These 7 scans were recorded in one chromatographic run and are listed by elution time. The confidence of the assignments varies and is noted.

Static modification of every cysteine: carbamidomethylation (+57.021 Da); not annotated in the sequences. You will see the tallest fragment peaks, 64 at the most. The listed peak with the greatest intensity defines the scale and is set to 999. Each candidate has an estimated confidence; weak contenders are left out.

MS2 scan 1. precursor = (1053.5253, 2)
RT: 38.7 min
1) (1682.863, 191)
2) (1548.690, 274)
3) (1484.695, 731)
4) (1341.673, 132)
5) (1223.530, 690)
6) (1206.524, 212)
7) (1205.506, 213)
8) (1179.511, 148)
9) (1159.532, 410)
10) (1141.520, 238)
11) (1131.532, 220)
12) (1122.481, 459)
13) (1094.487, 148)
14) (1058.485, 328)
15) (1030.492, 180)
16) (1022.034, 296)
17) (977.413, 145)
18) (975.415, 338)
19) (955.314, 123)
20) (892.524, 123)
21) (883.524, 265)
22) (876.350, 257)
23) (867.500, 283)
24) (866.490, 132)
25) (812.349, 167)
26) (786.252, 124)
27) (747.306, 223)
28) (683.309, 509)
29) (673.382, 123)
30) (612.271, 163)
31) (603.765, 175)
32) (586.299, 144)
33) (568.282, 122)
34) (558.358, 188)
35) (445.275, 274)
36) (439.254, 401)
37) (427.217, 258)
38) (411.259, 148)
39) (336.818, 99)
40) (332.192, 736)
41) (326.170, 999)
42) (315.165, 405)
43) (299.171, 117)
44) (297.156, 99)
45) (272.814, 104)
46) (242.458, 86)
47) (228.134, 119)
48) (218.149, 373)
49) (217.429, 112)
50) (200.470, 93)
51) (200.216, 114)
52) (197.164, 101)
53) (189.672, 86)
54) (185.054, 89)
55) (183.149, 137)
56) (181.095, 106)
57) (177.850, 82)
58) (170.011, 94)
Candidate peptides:
1. M[+15.9949]NVRDN[+0.9840]EVFTPIDLINAK, probability 0.70
2. M[+15.9949]N[+0.9840]VRDNEVFTPIDLINAK, probability 0.25
Ion assignments, taking the likeliest candidate:
1) (1682.863, 191) "unknown"
2) (1548.690, 274) "b13"
3) (1484.695, 731) "b13-CH4SO"
4) (1341.673, 132) "unknown"
5) (1223.530, 690) "b10"
6) (1206.524, 212) "unknown"
7) (1205.506, 213) "unknown"
8) (1179.511, 148) "unknown"
9) (1159.532, 410) "b10-CH4SO"
10) (1141.520, 238) "unknown"
11) (1131.532, 220) "unknown"
12) (1122.481, 459) "b9"
13) (1094.487, 148) "a9"
14) (1058.485, 328) "b9-CH4SO"
15) (1030.492, 180) "unknown"
16) (1022.034, 296) "unknown"
17) (977.413, 145) "unknown"
18) (975.415, 338) "b8"
19) (955.314, 123) "unknown"
20) (892.524, 123) "unknown"
21) (883.524, 265) "y8"
22) (876.350, 257) "b7"
23) (867.500, 283) "unknown"
24) (866.490, 132) "y8-NH3"
25) (812.349, 167) "b7-CH4SO"
26) (786.252, 124) "unknown"
27) (747.306, 223) "b6"
28) (683.309, 509) "b6-CH4SO"
29) (673.382, 123) "y6"
30) (612.271, 163) "b10^2"
31) (603.765, 175) "unknown"
32) (586.299, 144) "unknown"
33) (568.282, 122) "b5-CH4SO"
34) (558.358, 188) "y5"
35) (445.275, 274) "y4"
36) (439.254, 401) "internal PIDL"
37) (427.217, 258) "internal TPID"
38) (411.259, 148) "unknown"
39) (336.818, 99) "unknown"
40) (332.192, 736) "y3"
41) (326.170, 999) "internal PID"
42) (315.165, 405) "y3-NH3"
43) (299.171, 117) "internal INA"
44) (297.156, 99) "b3-CH4SO"
45) (272.814, 104) "unknown"
46) (242.458, 86) "unknown"
47) (228.134, 119) "internal IN"
48) (218.149, 373) "y2"
49) (217.429, 112) "unknown"
50) (200.470, 93) "unknown"
51) (200.216, 114) "unknown"
52) (197.164, 101) "unknown"
53) (189.672, 86) "unknown"
54) (185.054, 89) "unknown"
55) (183.149, 137) "unknown"
56) (181.095, 106) "unknown"
57) (177.850, 82) "unknown"
58) (170.011, 94) "unknown"

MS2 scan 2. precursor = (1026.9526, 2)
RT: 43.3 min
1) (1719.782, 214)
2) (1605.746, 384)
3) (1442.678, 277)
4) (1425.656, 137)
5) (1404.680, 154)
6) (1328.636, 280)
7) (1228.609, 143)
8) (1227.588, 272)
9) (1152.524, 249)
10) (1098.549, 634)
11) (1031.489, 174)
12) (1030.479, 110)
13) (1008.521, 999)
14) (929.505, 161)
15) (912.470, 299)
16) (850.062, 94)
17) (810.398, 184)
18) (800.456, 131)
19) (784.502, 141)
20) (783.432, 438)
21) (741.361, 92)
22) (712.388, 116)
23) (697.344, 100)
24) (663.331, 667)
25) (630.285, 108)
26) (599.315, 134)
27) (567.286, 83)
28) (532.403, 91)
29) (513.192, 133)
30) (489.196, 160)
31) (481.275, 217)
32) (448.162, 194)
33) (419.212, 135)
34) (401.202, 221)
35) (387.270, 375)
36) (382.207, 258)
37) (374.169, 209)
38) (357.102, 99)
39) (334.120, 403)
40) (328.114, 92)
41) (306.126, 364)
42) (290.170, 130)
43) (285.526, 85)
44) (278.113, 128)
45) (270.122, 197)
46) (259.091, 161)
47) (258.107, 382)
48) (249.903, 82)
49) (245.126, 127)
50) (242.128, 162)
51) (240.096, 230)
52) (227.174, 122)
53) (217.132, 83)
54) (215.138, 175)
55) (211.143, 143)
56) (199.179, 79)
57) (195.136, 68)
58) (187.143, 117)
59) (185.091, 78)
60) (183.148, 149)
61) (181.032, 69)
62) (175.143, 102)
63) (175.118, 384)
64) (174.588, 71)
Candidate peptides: unknown

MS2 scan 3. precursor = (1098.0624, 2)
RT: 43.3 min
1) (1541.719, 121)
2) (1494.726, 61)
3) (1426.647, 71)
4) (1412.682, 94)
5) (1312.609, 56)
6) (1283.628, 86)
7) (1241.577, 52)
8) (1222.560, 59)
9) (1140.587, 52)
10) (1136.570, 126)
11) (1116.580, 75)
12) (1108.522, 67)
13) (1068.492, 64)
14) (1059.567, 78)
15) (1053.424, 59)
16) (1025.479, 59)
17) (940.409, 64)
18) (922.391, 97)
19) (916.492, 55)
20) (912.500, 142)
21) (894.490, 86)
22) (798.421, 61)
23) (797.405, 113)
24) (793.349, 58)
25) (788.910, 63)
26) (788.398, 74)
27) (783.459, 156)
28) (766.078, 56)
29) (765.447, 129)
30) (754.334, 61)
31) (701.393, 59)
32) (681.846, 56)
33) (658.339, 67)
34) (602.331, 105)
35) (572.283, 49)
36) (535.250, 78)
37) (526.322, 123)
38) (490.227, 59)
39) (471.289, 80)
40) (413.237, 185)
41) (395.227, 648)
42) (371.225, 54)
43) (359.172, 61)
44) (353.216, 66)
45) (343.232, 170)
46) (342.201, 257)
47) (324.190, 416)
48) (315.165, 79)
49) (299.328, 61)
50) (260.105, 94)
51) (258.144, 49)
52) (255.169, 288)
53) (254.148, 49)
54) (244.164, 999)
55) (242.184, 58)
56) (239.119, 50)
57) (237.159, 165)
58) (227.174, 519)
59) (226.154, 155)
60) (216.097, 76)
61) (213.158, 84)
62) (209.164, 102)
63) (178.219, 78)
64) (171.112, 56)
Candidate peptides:
1. [+42.0106]-VISALKEEFGYTNVMQVPK, probability 0.90
Ion assignments:
1) (1541.719, 121) "y13"
2) (1494.726, 61) "b13"
3) (1426.647, 71) "unknown"
4) (1412.682, 94) "y12"
5) (1312.609, 56) "unknown"
6) (1283.628, 86) "y11"
7) (1241.577, 52) "unknown"
8) (1222.560, 59) "unknown"
9) (1140.587, 52) "unknown"
10) (1136.570, 126) "y10"
11) (1116.580, 75) "b10"
12) (1108.522, 67) "unknown"
13) (1068.492, 64) "unknown"
14) (1059.567, 78) "b9"
15) (1053.424, 59) "unknown"
16) (1025.479, 59) "unknown"
17) (940.409, 64) "unknown"
18) (922.391, 97) "unknown"
19) (916.492, 55) "y8"
20) (912.500, 142) "b8"
21) (894.490, 86) "b8-H2O"
22) (798.421, 61) "y7-NH3"
23) (797.405, 113) "b14^2"
24) (793.349, 58) "unknown"
25) (788.910, 63) "unknown"
26) (788.398, 74) "b14-H2O^2"
27) (783.459, 156) "b7"
28) (766.078, 56) "unknown"
29) (765.447, 129) "b7-H2O"
30) (754.334, 61) "unknown"
31) (701.393, 59) "y6"
32) (681.846, 56) "b12-H2O^2"
33) (658.339, 67) "unknown"
34) (602.331, 105) "y5"
35) (572.283, 49) "unknown"
36) (535.250, 78) "unknown"
37) (526.322, 123) "b5"
38) (490.227, 59) "unknown"
39) (471.289, 80) "y4"
40) (413.237, 185) "b4"
41) (395.227, 648) "b4-H2O"
42) (371.225, 54) "internal LKE"
43) (359.172, 61) "internal VMQ"
44) (353.216, 66) "internal LKE-H2O"
45) (343.232, 170) "y3"
46) (342.201, 257) "b3"
47) (324.190, 416) "b3-H2O"
48) (315.165, 79) "internal TNV"
49) (299.328, 61) "unknown"
50) (260.105, 94) "internal MQ"
51) (258.144, 49) "internal KE"
52) (255.169, 288) "b2"
53) (254.148, 49) "unknown"
54) (244.164, 999) "y2"
55) (242.184, 58) "internal LK"
56) (239.119, 50) "unknown"
57) (237.159, 165) "b2-H2O"
58) (227.174, 519) "a2"
59) (226.154, 155) "y2-H2O"
60) (216.097, 76) "internal TN"
61) (213.158, 84) "unknown"
62) (209.164, 102) "unknown"
63) (178.219, 78) "unknown"
64) (171.112, 56) "unknown"

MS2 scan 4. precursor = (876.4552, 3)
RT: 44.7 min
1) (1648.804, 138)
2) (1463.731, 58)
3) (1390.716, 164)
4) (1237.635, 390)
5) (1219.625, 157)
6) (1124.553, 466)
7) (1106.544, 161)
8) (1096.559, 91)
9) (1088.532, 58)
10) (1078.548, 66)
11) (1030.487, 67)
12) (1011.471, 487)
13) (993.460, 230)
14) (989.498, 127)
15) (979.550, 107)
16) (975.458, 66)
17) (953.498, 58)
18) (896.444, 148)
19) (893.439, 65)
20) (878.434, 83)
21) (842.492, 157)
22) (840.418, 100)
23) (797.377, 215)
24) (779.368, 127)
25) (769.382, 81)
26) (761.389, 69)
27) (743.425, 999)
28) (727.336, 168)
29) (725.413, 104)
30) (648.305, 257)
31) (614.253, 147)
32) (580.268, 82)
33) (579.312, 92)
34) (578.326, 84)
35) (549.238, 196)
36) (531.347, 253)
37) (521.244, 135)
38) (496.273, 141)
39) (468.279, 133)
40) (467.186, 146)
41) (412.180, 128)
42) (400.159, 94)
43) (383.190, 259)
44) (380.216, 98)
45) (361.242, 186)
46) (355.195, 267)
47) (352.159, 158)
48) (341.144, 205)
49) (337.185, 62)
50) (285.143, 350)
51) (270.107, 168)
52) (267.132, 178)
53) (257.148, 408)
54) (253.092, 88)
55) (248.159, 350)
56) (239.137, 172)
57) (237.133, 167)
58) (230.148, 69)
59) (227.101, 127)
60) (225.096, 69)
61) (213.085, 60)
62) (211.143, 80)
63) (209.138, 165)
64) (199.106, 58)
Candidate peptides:
1. [+42.0106]-ELLFDHVDILPENAHVPDGLLTK, probability 0.40
Ion assignments:
1) (1648.804, 138) "b14"
2) (1463.731, 58) "b12"
3) (1390.716, 164) "y13"
4) (1237.635, 390) "b10"
5) (1219.625, 157) "b10-H2O"
6) (1124.553, 466) "b9"
7) (1106.544, 161) "b9-H2O"
8) (1096.559, 91) "a9"
9) (1088.532, 58) "unknown"
10) (1078.548, 66) "unknown"
11) (1030.487, 67) "unknown"
12) (1011.471, 487) "b8"
13) (993.460, 230) "b8-H2O"
14) (989.498, 127) "unknown"
15) (979.550, 107) "y9"
16) (975.458, 66) "unknown"
17) (953.498, 58) "unknown"
18) (896.444, 148) "b7"
19) (893.439, 65) "b15^2"
20) (878.434, 83) "b7-H2O"
21) (842.492, 157) "y8"
22) (840.418, 100) "unknown"
23) (797.377, 215) "b6"
24) (779.368, 127) "b6-H2O"
25) (769.382, 81) "a6"
26) (761.389, 69) "unknown"
27) (743.425, 999) "y7"
28) (727.336, 168) "unknown"
29) (725.413, 104) "y7-H2O"
30) (648.305, 257) "internal PENAHV"
31) (614.253, 147) "unknown"
32) (580.268, 82) "unknown"
33) (579.312, 92) "unknown"
34) (578.326, 84) "unknown"
35) (549.238, 196) "internal PENAH"
36) (531.347, 253) "y5"
37) (521.244, 135) "unknown"
38) (496.273, 141) "internal PDGLL"
39) (468.279, 133) "unknown"
40) (467.186, 146) "internal DHVD"
41) (412.180, 128) "internal PENA"
42) (400.159, 94) "internal FDH"
43) (383.190, 259) "internal PDGL"
44) (380.216, 98) "b3-H2O"
45) (361.242, 186) "y3"
46) (355.195, 267) "unknown"
47) (352.159, 158) "internal DHV"
48) (341.144, 205) "internal PEN"
49) (337.185, 62) "unknown"
50) (285.143, 350) "b2"
51) (270.107, 168) "internal PDG"
52) (267.132, 178) "b2-H2O"
53) (257.148, 408) "a2"
54) (253.092, 88) "internal DH"
55) (248.159, 350) "y2"
56) (239.137, 172) "unknown"
57) (237.133, 167) "internal HV"
58) (230.148, 69) "y2-H2O"
59) (227.101, 127) "internal PE"
60) (225.096, 69) "internal DH-CO"
61) (213.085, 60) "internal PD"
62) (211.143, 80) "internal LP"
63) (209.138, 165) "internal HV-CO"
64) (199.106, 58) "internal PE-CO"

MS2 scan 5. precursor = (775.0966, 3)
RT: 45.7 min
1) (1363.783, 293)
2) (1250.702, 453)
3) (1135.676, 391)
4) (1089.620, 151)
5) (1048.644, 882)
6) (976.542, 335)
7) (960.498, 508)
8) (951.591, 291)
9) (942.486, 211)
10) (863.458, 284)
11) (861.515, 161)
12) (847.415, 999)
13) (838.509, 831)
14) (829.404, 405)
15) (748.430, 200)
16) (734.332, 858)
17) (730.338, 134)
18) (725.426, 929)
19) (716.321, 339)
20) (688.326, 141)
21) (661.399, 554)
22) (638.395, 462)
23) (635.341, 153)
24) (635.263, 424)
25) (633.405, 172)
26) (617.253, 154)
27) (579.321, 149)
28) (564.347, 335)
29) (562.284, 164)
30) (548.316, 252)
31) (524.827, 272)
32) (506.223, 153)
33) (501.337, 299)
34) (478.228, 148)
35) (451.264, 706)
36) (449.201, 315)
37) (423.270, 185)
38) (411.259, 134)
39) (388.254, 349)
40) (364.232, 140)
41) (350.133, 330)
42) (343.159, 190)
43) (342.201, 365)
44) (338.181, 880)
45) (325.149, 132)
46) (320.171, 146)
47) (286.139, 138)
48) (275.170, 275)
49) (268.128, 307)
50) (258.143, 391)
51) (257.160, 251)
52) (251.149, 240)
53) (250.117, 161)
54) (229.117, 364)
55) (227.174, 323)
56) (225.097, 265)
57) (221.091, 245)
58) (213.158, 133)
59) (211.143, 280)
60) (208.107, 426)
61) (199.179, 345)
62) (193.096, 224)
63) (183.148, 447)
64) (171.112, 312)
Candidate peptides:
1. [+42.0106]-DKGYEVLLLDSPIISHLIQK, probability 0.90
Ion assignments:
1) (1363.783, 293) "y12"
2) (1250.702, 453) "y11"
3) (1135.676, 391) "y10"
4) (1089.620, 151) "unknown"
5) (1048.644, 882) "y9"
6) (976.542, 335) "unknown"
7) (960.498, 508) "b8"
8) (951.591, 291) "y8"
9) (942.486, 211) "b8-H2O"
10) (863.458, 284) "unknown"
11) (861.515, 161) "unknown"
12) (847.415, 999) "b7"
13) (838.509, 831) "y7"
14) (829.404, 405) "b7-H2O"
15) (748.430, 200) "unknown"
16) (734.332, 858) "b6"
17) (730.338, 134) "unknown"
18) (725.426, 929) "y6"
19) (716.321, 339) "b6-H2O"
20) (688.326, 141) "unknown"
21) (661.399, 554) "internal PIISHL"
22) (638.395, 462) "y5"
23) (635.341, 153) "unknown"
24) (635.263, 424) "b5"
25) (633.405, 172) "unknown"
26) (617.253, 154) "b5-H2O"
27) (579.321, 149) "unknown"
28) (564.347, 335) "unknown"
29) (562.284, 164) "unknown"
30) (548.316, 252) "internal PIISH"
31) (524.827, 272) "y9^2"
32) (506.223, 153) "b4"
33) (501.337, 299) "y4"
34) (478.228, 148) "a4"
35) (451.264, 706) "internal IISH"
36) (449.201, 315) "internal GYEV"
37) (423.270, 185) "unknown"
38) (411.259, 134) "internal SPII"
39) (388.254, 349) "y3"
40) (364.232, 140) "internal HLI"
41) (350.133, 330) "internal GYE"
42) (343.159, 190) "b3"
43) (342.201, 365) "internal EVL"
44) (338.181, 880) "internal ISH"
45) (325.149, 132) "b3-H2O"
46) (320.171, 146) "internal ISH-H2O"
47) (286.139, 138) "b2"
48) (275.170, 275) "y2"
49) (268.128, 307) "b2-H2O"
50) (258.143, 391) "a2"
51) (257.160, 251) "y2-H2O"
52) (251.149, 240) "internal HL"
53) (250.117, 161) "unknown"
54) (229.117, 364) "internal EV"
55) (227.174, 323) "internal LL"
56) (225.097, 265) "internal SH"
57) (221.091, 245) "internal GY"
58) (213.158, 133) "internal VL"
59) (211.143, 280) "internal PI"
60) (208.107, 426) "unknown"
61) (199.179, 345) "internal LL-CO"
62) (193.096, 224) "internal GY-CO"
63) (183.148, 447) "internal PI-CO"
64) (171.112, 312) "unknown"

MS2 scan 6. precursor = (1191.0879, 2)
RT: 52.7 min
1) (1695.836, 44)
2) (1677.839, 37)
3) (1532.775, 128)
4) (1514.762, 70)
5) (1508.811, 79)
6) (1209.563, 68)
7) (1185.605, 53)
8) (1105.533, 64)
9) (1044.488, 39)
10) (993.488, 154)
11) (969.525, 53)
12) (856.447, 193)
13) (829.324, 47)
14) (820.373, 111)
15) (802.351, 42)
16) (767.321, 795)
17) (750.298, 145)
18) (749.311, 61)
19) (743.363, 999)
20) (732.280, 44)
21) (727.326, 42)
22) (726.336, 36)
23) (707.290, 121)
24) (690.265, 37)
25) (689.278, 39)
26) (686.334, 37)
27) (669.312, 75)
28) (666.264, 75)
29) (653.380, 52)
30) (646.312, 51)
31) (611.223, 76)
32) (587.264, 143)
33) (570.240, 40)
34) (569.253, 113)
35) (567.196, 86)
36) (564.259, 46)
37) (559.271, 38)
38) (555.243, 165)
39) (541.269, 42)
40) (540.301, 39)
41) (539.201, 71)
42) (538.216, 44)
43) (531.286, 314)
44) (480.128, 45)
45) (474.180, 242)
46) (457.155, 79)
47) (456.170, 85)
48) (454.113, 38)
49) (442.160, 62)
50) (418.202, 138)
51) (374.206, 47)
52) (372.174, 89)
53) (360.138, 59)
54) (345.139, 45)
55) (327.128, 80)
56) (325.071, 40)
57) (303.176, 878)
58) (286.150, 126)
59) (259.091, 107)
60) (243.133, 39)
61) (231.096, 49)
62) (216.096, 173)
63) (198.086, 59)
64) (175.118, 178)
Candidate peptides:
1. NTEELVYPLLSEIIPDLDQR with an aluminium ion in place of three protons (+23.958 Da); the site is not settled, probability 0.90
Ion assignments:
1) (1695.836, 44) "y14"
2) (1677.839, 37) "y14-H2O"
3) (1532.775, 128) "y13"
4) (1514.762, 70) "y13-H2O"
5) (1508.811, 79) "unknown"
6) (1209.563, 68) "y10"
7) (1185.605, 53) "unknown"
8) (1105.533, 64) "unknown"
9) (1044.488, 39) "unknown"
10) (993.488, 154) "unknown"
11) (969.525, 53) "y8"
12) (856.447, 193) "y7"
13) (829.324, 47) "unknown"
14) (820.373, 111) "unknown"
15) (802.351, 42) "unknown"
16) (767.321, 795) "unknown"
17) (750.298, 145) "unknown"
18) (749.311, 61) "unknown"
19) (743.363, 999) "y6"
20) (732.280, 44) "unknown"
21) (727.326, 42) "unknown"
22) (726.336, 36) "y6-NH3"
23) (707.290, 121) "unknown"
24) (690.265, 37) "unknown"
25) (689.278, 39) "unknown"
26) (686.334, 37) "b6"
27) (669.312, 75) "b6-NH3"
28) (666.264, 75) "unknown"
29) (653.380, 52) "unknown"
30) (646.312, 51) "y5"
31) (611.223, 76) "unknown"
32) (587.264, 143) "b5"
33) (570.240, 40) "b5-NH3"
34) (569.253, 113) "b5-H2O"
35) (567.196, 86) "unknown"
36) (564.259, 46) "internal PLLSE[+23.9581]"
37) (559.271, 38) "a5"
38) (555.243, 165) "unknown"
39) (541.269, 42) "unknown"
40) (540.301, 39) "unknown"
41) (539.201, 71) "unknown"
42) (538.216, 44) "unknown"
43) (531.286, 314) "y4"
44) (480.128, 45) "unknown"
45) (474.180, 242) "b4"
46) (457.155, 79) "b4-NH3"
47) (456.170, 85) "b4-H2O"
48) (454.113, 38) "unknown"
49) (442.160, 62) "unknown"
50) (418.202, 138) "y3"
51) (374.206, 47) "internal YPL"
52) (372.174, 89) "internal EEL"
53) (360.138, 59) "internal TEE"
54) (345.139, 45) "b3"
55) (327.128, 80) "b3-H2O"
56) (325.071, 40) "unknown"
57) (303.176, 878) "y2"
58) (286.150, 126) "y2-NH3"
59) (259.091, 107) "internal EE"
60) (243.133, 39) "internal EL"
61) (231.096, 49) "internal TE"
62) (216.096, 173) "b2"
63) (198.086, 59) "b2-H2O"
64) (175.118, 178) "y1"

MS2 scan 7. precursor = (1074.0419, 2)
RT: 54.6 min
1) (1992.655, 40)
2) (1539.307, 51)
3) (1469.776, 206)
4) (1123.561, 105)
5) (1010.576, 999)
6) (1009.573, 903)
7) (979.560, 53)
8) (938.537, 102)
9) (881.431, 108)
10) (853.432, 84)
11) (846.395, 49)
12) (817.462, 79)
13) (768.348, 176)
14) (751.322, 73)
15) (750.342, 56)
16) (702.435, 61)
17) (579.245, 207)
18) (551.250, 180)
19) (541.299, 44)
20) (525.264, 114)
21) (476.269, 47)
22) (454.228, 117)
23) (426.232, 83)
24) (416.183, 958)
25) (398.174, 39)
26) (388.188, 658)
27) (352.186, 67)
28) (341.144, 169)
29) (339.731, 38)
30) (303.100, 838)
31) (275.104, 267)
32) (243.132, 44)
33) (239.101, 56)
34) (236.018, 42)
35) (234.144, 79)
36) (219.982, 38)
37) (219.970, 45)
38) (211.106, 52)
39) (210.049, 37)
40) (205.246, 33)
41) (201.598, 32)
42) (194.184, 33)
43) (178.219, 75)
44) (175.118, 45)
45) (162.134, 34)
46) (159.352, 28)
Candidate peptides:
1. [+42.0106]-MELYVPENIAQDIIEISK, probability 0.40
Ion assignments:
1) (1992.655, 40) "unknown"
2) (1539.307, 51) "unknown"
3) (1469.776, 206) "y13"
4) (1123.561, 105) "unknown"
5) (1010.576, 999) "unknown"
6) (1009.573, 903) "unknown"
7) (979.560, 53) "unknown"
8) (938.537, 102) "unknown"
9) (881.431, 108) "unknown"
10) (853.432, 84) "unknown"
11) (846.395, 49) "unknown"
12) (817.462, 79) "y7"
13) (768.348, 176) "unknown"
14) (751.322, 73) "unknown"
15) (750.342, 56) "unknown"
16) (702.435, 61) "y6"
17) (579.245, 207) "b4"
18) (551.250, 180) "a4"
19) (541.299, 44) "unknown"
20) (525.264, 114) "internal PENIA"
21) (476.269, 47) "y4"
22) (454.228, 117) "internal PENI"
23) (426.232, 83) "unknown"
24) (416.183, 958) "b3"
25) (398.174, 39) "b3-H2O"
26) (388.188, 658) "a3"
27) (352.186, 67) "unknown"
28) (341.144, 169) "internal PEN"
29) (339.731, 38) "unknown"
30) (303.100, 838) "b2"
31) (275.104, 267) "a2"
32) (243.132, 44) "internal EL"
33) (239.101, 56) "unknown"
34) (236.018, 42) "unknown"
35) (234.144, 79) "y2"
36) (219.982, 38) "unknown"
37) (219.970, 45) "unknown"
38) (211.106, 52) "unknown"
39) (210.049, 37) "unknown"
40) (205.246, 33) "unknown"
41) (201.598, 32) "unknown"
42) (194.184, 33) "unknown"
43) (178.219, 75) "unknown"
44) (175.118, 45) "unknown"
45) (162.134, 34) "unknown"
46) (159.352, 28) "unknown"

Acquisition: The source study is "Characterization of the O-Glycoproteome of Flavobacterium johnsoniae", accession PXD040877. Sample from Flavobacterium johnsoniae UW101. Proteins were digested with trypsin. The data come from Orbitrap Fusion Lumos.